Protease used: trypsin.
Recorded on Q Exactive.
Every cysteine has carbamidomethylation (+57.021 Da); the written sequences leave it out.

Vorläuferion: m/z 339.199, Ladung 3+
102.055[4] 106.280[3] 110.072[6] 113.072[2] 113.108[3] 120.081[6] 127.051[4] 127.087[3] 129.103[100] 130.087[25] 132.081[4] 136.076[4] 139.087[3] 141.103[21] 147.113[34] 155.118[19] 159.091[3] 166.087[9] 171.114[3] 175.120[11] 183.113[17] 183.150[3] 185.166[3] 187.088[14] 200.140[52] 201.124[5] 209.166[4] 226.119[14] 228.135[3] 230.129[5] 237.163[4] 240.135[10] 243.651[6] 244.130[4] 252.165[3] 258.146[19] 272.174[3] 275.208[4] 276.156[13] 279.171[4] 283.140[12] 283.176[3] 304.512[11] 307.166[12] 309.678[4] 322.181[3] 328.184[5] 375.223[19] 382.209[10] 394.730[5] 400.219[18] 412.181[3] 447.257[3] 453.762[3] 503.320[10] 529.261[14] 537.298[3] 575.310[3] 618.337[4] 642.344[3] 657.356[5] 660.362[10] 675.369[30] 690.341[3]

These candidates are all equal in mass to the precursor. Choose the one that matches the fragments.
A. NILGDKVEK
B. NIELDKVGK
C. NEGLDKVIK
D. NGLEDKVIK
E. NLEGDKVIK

NILGDKVEK, labeled A. Matching the b and y ions to the spectrum gives 9 for A, 3 for B, 1 for C, 1 for D and 3 for E.

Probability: 99%
Annotated peaks: 147.11 y_1; 276.16 y_2; 375.22 y_3; 503.32 y_4; 252.17 y_4++; 309.68 y_5++; 675.37 y_6; 394.73 y_7++; 228.14 b_2; 129.10 y_1-H2O; 130.09 y_1-NH3; 258.15 y_2-H2O; 243.65 y_4-NH3++; 657.36 y_6-H2O; 200.14 a_2; 400.22 internal GDKV; 102.06 immonium E